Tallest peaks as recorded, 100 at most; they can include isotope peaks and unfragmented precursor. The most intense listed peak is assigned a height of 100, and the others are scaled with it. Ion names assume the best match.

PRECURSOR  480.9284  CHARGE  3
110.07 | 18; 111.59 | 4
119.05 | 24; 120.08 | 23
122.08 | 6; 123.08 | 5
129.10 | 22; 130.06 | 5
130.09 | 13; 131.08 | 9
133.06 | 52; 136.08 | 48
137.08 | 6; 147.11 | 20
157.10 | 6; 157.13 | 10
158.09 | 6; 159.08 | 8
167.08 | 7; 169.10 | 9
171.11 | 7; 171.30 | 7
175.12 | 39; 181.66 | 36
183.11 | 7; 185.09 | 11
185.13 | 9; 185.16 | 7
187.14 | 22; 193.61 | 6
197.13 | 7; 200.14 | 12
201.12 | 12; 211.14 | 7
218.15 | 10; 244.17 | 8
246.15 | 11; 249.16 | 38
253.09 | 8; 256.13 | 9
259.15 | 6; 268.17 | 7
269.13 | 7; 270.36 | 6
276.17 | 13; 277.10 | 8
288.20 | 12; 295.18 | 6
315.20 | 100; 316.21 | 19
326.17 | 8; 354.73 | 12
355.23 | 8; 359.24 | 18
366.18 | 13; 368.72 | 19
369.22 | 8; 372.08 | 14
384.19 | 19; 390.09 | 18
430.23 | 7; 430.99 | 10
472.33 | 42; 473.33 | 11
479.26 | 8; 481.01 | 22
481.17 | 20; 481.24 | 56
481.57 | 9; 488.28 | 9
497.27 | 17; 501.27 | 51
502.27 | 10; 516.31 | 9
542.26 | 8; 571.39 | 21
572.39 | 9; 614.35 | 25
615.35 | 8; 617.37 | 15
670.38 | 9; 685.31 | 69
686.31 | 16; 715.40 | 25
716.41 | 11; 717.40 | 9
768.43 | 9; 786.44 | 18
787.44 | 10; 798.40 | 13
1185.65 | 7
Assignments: 147.11 [y1+], 218.15 [y2+], 315.20 [y3+], 430.23 [y4+], 501.27 [y5+], 614.35 [y6+], 715.40 [y7+], 786.44 [y8+], 1185.65 [y13+], 159.08 [b2+], 256.13 [b3+], 542.26 [b7+], 129.10 [y1-H2O+], 130.09 [y1-NH3+], 200.14 [y2-H2O+], 201.12 [y2-NH3+], 768.43 [y8-H2O+], 131.08 [a2+], 384.19 [int PSAGA], 497.27 [int PSAGAL], 316.21 [y3+ 13C], 502.27 [y5+ 13C], 615.35 [y6+ 13C], 716.41 [y7+ 13C], 787.44 [y8+ 13C]
Best match: ASPSAGALATIADPAK [confident]
Modifications: none; Formula: C62H105N17O22; Error: +0.9 ppm; Taxon: Mycobacterium tuberculosis; Measured neutral mass: 1439.763 Da

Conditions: Sample organism: Mycobacterium tuberculosis H37Rv. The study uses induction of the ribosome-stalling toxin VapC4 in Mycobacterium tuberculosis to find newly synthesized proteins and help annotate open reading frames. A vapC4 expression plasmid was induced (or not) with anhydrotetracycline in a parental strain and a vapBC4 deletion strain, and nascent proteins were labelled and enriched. The peptides come from proteins digested with trypsin. Measured on Orbitrap Eclipse.